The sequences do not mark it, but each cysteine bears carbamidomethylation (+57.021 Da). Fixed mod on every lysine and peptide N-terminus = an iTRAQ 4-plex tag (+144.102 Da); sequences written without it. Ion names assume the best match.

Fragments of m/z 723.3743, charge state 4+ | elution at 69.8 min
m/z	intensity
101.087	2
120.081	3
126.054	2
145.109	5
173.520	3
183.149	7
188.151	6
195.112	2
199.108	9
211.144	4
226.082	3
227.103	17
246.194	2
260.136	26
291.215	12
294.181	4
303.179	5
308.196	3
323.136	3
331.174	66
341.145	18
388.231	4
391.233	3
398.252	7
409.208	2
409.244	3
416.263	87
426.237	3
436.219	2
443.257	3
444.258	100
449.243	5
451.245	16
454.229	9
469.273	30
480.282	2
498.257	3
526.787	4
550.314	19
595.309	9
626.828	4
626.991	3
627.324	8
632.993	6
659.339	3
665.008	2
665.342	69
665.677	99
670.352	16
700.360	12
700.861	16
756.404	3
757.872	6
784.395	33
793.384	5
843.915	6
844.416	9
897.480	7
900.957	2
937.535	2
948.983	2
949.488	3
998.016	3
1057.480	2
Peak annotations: immonium F at 120.081 | whole tag at 145.109 | int(IP-CO) at 183.149 | int(PP) at 195.112 | int(PE-CO) at 199.108 | int(IP) at 211.144 | int(PE) at 227.103 | b1 at 260.136 | y1 at 291.215 | a2 at 303.179 | int(LPP) at 308.196 | int(PEN-H2O) at 323.136 | b2 at 331.174 | int(PEN) at 341.145 | int(DK) at 388.231 | int(PPLT) at 409.244 | a3 at 416.263 | b3 at 444.258 | y2 at 451.245 | int(IPEN) at 454.229 | y5^2 at 469.273 | int(PPLTA) at 480.282 | int(PLTAD) at 498.257 | y6^2 at 526.787 | y3 at 550.314 | int(PPLTAD) at 595.309 | y8^2 at 626.828 | y14^3 at 632.993 | y4 at 665.342 | b5 at 670.352 | y9^2 at 700.360 | y9^2 isotope at 700.861 | a6 at 756.404 | y10^2 at 757.872 | b6 at 784.395 | y12^2 at 843.915 | y12^2 isotope at 844.416 | b7 at 897.480 | y5 at 937.535 | y14^2 at 948.983 | y14^2 isotope at 949.488
Shortlist: {"DAIPENLPPLTADFAEDKDVCK": 0.99}
Mods: only the fixed ones | Error: -4.0 ppm | Share of listed intensity explained: 79% | Bond coverage: 17 of 21 | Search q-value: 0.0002 | Protein's organism: Bos taurus | Order taken from the database: P4-E5, P9-L10, T11-A12, A15-E16

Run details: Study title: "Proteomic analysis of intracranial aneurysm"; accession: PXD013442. The sample was sourced from Homo sapiens. Recorded for this sample: material: brain vessel tissue; groups in itraq mix: control and three intracranial aneurysm subgroups (pooled). The digesting enzyme was trypsin. Instrument used: LTQ Orbitrap. Fragmentation used: HCD.